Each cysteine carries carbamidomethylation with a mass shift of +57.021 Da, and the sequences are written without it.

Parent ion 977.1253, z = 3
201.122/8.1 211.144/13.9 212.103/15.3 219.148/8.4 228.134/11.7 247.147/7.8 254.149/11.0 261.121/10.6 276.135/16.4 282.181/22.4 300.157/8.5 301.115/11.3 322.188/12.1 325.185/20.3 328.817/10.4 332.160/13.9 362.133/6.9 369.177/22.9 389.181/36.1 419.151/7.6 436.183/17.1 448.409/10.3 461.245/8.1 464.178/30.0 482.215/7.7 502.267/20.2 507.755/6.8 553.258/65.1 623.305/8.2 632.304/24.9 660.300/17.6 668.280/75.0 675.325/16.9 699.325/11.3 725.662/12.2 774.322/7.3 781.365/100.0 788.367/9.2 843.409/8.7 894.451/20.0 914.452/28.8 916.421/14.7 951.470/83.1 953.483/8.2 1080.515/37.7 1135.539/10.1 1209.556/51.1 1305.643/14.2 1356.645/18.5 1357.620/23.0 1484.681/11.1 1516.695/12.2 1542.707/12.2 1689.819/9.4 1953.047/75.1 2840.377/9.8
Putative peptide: GDAGYPVPLAWNFGQFEEGILDACFR - firm
Mods: only the fixed ones; Precursor error: -0.0 ppm; Backbone bonds with an ion: 13 of 25; Protein: Protein-glutamine gamma-glutamyltransferase 2 (tgm2b, Q1ECX3); Location: 160-185; Measured neutral mass: 2928.354 Da
Ion assignments: 211.144 (internal-PL); 276.135 (internal-QF); 282.181 (internal-PLA); 300.157 (internal-EGI); 301.115 (b4); 322.188 (y2); 389.181 (internal-AGYP); 436.183 (a5); 464.178 (b5); 482.215 (y3); 553.258 (y4); 632.304 (a7); 660.300 (b7); 668.280 (y5); 781.365 (y6); 894.451 (y7); 951.470 (y8); 1080.515 (y9); 1135.539 (y19++); 1209.556 (y10); 1484.681 (y12)

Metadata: The biological source of the sample is Danio rerio. Protease used: trypsin. Instrument | Q Exactive HF. These are deconvoluted peaks, so an ion of higher charge, the precursor included, can appear at its 1+ m/z.